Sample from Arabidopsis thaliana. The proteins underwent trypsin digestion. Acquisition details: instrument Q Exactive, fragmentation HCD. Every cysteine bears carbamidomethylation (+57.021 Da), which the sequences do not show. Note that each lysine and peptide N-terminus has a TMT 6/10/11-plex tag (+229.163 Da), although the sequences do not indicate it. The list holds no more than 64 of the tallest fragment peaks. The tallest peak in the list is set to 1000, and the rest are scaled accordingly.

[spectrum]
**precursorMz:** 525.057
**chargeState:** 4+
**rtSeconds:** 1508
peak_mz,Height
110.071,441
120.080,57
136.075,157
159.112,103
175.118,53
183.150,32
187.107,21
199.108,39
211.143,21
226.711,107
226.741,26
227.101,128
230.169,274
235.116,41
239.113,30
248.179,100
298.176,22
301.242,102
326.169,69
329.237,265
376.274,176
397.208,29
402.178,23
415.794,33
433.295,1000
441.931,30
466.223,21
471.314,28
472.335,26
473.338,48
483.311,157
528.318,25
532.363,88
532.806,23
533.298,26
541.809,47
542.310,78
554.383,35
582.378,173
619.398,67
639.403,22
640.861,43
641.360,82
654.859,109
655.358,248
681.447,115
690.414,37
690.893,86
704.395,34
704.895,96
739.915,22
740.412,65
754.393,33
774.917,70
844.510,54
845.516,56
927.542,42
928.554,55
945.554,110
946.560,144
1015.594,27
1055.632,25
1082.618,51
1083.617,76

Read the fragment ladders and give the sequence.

The precursor sits at m/z 525.057 with charge 4+, so the neutral mass is 2096.199 Da.

Reading from the C-terminal end, the y series starts at water plus a proton (19.018):
y1 376.274: +357.256 = K(+229.16)
y2 433.295: +57.021 = G
y3 532.363: +99.068 = V
y4 619.398: +87.035 = S
y(n) 1015.594: +396.196 = an unresolved gap
Going from the last y ion to the whole peptide (MH+): 1081.61 = an unresolved gap

b series, read from the N-terminus, beginning at a proton (1.007):
b1 329.237: +328.230 = V with the terminal +229.16
b3 483.311: +154.074 = possibly G + P
b4 582.378: +99.067 = V
b5 681.447: +99.069 = V
b6 844.510: +163.063 = Y
b7 945.554: +101.044 = T
b8 1082.618: +137.064 = H

Putting the steps together: V(154.074 Da)VVYTH(396.196 Da)SVGK. This is not a full sequence.

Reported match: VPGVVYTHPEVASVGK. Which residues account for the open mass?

The gap of 154.074 is PG, calculated 154.074.
The gap of 396.196 is PEVA, calculated 396.201.
Peptide mass: 2096.204 Da (calculated).

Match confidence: confident, 99%
Labelled peaks: 110.071 is imm. H, 136.075 is imm. Y, 159.112 is internal SV-28, 187.107 is internal SV, 199.108 is internal PE-28, 227.101 is internal PE, 230.169 is whole tag, 235.116 is internal HP, 239.113 is internal TH, 301.242 is a1, 326.169 is internal PEV, 329.237 is b1, 376.274 is y1, 397.208 is internal PEVA, 402.178 is internal YTH, 433.295 is y2, 483.311 is b3, 532.363 is y3, 532.806 is b8-18^2, 541.809 is b8^2, 554.383 is a4, 582.378 is b4, 619.398 is y4, 654.859 is b10^2, 681.447 is b5, 704.395 is b11^2, 739.915 is b12^2, 844.510 is b6, 845.516 is b6 isotope, 927.542 is b7-18, 945.554 is b7, 1015.594 is y8, 1082.618 is b8